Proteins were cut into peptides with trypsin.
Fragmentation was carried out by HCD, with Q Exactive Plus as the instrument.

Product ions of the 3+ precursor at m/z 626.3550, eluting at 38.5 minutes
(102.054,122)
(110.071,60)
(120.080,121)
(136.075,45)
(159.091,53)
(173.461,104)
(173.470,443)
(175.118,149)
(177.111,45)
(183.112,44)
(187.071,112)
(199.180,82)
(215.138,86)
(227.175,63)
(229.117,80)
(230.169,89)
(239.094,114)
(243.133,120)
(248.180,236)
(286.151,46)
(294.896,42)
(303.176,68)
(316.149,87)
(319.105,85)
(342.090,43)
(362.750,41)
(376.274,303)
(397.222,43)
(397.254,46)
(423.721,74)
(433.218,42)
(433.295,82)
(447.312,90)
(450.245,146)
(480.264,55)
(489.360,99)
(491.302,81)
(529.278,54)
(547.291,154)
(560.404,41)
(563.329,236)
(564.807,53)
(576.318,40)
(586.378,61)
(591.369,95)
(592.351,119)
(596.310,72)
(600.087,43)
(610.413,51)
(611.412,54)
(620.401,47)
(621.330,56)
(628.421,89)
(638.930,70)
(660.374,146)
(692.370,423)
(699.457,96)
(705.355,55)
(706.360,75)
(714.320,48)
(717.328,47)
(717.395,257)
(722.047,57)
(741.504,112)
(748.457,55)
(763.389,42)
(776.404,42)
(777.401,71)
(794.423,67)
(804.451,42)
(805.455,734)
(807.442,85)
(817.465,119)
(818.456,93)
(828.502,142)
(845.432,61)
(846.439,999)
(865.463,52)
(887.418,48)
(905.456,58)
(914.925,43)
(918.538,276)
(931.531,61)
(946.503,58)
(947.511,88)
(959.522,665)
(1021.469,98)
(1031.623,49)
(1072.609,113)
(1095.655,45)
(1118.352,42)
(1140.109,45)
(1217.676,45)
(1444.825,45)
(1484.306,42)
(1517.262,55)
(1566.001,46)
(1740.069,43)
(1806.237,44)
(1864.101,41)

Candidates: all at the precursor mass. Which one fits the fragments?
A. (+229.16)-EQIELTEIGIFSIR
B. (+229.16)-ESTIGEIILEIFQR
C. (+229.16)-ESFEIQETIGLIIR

Answer: B

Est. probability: 0.99
Peak annotations: 102.054 (E immonium); 120.080 (F immonium); 175.118 (y1+); 187.071 (internal GE); 199.180 (internal II-CO); 215.138 (internal TI); 227.175 (internal II); 230.169 (intact tag); 243.133 (internal EI); 286.151 (y2-NH3+); 303.176 (y2+); 433.218 (y3-NH3+); 450.245 (y3+); 529.278 (b3-H2O+); 547.291 (b3+); 563.329 (y4+); 660.374 (b4+); 692.370 (y5+); 717.395 (b5+); 805.455 (y6+); 846.439 (b6+); 918.538 (y7+); 931.531 (a7+); 959.522 (b7+); 1031.623 (y8+); 1072.609 (b8+); 1217.676 (y10+)